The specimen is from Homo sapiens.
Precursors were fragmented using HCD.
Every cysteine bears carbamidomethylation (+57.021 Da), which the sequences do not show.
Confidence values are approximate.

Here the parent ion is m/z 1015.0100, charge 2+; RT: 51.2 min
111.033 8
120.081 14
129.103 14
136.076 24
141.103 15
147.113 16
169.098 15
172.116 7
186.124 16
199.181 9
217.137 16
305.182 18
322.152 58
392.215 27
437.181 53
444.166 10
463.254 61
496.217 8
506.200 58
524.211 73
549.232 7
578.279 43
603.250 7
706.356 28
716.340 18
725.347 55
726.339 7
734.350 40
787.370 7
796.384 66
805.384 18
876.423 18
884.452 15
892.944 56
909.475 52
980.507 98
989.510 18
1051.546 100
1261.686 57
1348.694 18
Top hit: M[+15.9949]IPAHDSPLAALAFDASGTK - high
Modified residues: oxidation on M1 | Theoretical neutral mass: 2027.9986 Da | Precursor error: +3.4 ppm | Intensity explained: 56% | Backbone bonds with an ion: 11 of 19 | Protein: WD repeat domain phosphoinositide-interacting protein 2 (WIPI2, Q9Y4P8) | Protein positions: 197-216 | Precursor neutral mass: 2028.005 Da | Order taken from the database: M1-S7, P8-L9, G18-T19
Peak labels:
111.033 8 ?
120.081 14 imm(F)
129.103 14 y1-H2O
136.076 24 ?
141.103 15 internal PA-CO
147.113 16 y1
169.098 15 internal PA
172.116 7 ?
186.124 16 ?
199.181 9 ?
217.137 16 ?
305.182 18 y3
322.152 58 ?
392.215 27 y4
437.181 53 internal HDSP
444.166 10 ?
463.254 61 y5
496.217 8 ?
506.200 58 ?
524.211 73 ?
549.232 7 ?
578.279 43 y6
603.250 7 ?
706.356 28 ?
716.340 18 ?
725.347 55 y7
726.339 7 ?
734.350 40 ?
787.370 7 ?
796.384 66 y8
805.384 18 ?
876.423 18 ?
884.452 15 ?
892.944 56 ?
909.475 52 y9
980.507 98 y10
989.510 18 ?
1051.546 100 y11
1261.686 57 y13
1348.694 18 ?